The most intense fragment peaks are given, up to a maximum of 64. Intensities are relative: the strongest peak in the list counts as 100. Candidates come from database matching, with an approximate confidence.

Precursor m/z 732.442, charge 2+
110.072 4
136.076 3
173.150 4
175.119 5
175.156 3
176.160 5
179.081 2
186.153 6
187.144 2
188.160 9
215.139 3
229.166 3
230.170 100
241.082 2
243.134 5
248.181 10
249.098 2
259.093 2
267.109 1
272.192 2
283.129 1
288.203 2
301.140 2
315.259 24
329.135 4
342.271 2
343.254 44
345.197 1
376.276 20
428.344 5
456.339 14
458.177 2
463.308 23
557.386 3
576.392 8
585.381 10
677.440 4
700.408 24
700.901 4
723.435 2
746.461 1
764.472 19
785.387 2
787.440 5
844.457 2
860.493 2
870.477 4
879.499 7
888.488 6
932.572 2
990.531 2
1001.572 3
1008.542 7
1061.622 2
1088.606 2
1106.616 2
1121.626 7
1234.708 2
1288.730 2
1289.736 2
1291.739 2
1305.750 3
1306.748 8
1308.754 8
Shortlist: {"(+229.16)-LIEDSTLSK(+229.16)": 0.99}
Modifications: a TMT 6/10/11-plex tag on the N-terminus and a TMT 6/10/11-plex tag on K9
Theoretical neutral mass: 1462.8649 Da
Explained intensity: 76%
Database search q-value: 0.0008
Source protein: Ubiquitin carboxyl-terminal hydrolase 24 (Usp24, B1AY13)
Location: 410-418
Matched peaks: 376.276 = y_1, 463.308 = y_2, 576.392 = y_3, 677.440 = y_4, 764.472 = y_5, 879.499 = y_6, 1008.542 = y_7, 1121.626 = y_8, 343.254 = b_1, 456.339 = b_2, 585.381 = b_3, 700.408 = b_4, 787.440 = b_5, 888.488 = b_6, 1001.572 = b_7, 1088.606 = b_8, 746.461 = y_5-H2O, 990.531 = y_7-H2O, 870.477 = b_6-H2O, 315.259 = a_1, 428.344 = a_2, 557.386 = a_3, 860.493 = a_6, 723.435 = precursor-H2O++, 187.144 = internal TL-CO, 215.139 = internal TL, 243.134 = internal IE, 230.170 = cleaved tag

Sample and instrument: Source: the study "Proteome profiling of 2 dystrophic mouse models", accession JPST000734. Sampled organism(s): Mus musculus. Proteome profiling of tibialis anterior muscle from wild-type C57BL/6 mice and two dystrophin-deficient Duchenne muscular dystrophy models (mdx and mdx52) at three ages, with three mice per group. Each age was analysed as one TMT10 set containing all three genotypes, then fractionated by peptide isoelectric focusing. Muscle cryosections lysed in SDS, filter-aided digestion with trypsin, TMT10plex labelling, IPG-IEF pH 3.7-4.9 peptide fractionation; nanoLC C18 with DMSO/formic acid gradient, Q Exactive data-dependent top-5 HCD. The sample was digested using trypsin. Fragmentation was carried out by HCD, with Q Exactive as the instrument.